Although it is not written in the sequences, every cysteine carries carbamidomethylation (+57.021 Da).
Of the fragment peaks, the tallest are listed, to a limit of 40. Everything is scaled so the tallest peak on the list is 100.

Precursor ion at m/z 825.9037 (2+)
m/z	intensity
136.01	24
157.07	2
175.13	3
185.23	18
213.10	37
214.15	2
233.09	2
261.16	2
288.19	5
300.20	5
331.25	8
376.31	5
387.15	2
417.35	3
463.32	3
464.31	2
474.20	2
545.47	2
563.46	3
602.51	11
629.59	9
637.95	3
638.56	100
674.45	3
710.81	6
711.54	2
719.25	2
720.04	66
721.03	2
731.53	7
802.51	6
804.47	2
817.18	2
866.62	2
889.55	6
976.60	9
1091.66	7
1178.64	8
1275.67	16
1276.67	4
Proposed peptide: VLYPSDSSAEGQELR
ID confidence: 99%
Alternatives: none found
Modified residues: none | Intensity explained: 86% | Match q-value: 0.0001 | Precursor neutral mass: 1649.793 Da
Fragment assignments:
y1: 175.13
y2: 288.19
y3: 417.35
y4: 545.47
y5: 602.51
y6: 731.53
y7: 802.51
y8: 889.55
y9: 976.60
y10: 1091.66
y11: 1178.64
y12: 1275.67
y12^2+: 638.56
y13^2+: 720.04
b2: 213.10
b3: 376.31
y12-H2O^2+: 629.59
a2: 185.23
precursor-H2O^2+: 817.18
imm(Y): 136.01
y12 M+1: 1276.67

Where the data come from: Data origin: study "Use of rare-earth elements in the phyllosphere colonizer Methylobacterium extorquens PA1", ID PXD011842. The sample was prepared from Methylorubrum extorquens PA1. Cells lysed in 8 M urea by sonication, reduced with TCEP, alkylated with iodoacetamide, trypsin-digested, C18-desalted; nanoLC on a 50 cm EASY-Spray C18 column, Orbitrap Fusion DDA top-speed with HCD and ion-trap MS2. Conditions of this sample: strain: PA1; material: bacterial cells. The digest was prepared with trypsin. Data were collected with HCD fragmentation on Orbitrap Fusion. The fragment scans are low resolution (about ±0.5 m/z).